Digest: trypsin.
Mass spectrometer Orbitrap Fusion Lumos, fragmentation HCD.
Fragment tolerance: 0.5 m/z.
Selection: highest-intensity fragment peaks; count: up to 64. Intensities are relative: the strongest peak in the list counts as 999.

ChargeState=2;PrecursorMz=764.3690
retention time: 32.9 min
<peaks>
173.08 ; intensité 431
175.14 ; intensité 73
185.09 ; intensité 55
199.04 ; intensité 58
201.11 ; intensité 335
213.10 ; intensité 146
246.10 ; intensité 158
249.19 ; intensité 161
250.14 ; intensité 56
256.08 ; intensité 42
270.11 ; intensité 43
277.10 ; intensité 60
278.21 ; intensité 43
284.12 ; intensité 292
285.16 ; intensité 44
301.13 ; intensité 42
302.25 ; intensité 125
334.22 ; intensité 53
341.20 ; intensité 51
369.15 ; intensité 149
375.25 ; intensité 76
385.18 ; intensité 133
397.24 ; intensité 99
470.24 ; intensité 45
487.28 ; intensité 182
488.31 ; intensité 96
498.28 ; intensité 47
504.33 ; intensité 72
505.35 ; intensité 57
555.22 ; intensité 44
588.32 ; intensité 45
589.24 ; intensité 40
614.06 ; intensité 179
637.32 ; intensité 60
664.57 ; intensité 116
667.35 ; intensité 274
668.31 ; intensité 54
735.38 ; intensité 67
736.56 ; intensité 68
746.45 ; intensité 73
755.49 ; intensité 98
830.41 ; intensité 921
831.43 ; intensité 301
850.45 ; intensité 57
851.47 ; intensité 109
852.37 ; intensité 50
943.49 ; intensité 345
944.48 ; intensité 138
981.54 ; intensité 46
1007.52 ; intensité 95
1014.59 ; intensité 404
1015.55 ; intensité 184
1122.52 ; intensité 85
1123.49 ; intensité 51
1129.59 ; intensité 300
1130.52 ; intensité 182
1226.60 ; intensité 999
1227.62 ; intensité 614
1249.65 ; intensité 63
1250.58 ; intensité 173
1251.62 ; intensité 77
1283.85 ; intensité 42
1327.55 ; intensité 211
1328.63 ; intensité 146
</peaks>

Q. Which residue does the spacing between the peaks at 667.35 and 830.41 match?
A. The observed gap, 163.06, agrees with the residue mass of tyrosine (Y), 163.06.

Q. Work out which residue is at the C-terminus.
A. Arginine, written R.

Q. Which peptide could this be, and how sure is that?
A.
  SITPDAIYYEEAR	0.99

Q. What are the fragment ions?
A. 173.08 [a2]; 175.14 [y1]; 201.11 [b2]; 246.10 [y2]; 284.12 [b3-H2O]; 302.25 [b3]; 375.25 [y3]; 487.28 [y4-NH3]; 504.33 [y4]; 614.06 [y10 2+]; 664.57 [y11 2+]; 667.35 [y5]; 668.31 [y5 isotope]; 755.49 [precursor-H2O 2+]; 830.41 [y6]; 831.43 [y6 isotope]; 943.49 [y7]; 944.48 [y7 isotope]; 1007.52 [b9-NH3]; 1014.59 [y8]; 1015.55 [y8 isotope]; 1129.59 [y9]; 1130.52 [y9 isotope]; 1226.60 [y10]; 1227.62 [y10 isotope]; 1327.55 [y11]; 1328.63 [y11 isotope]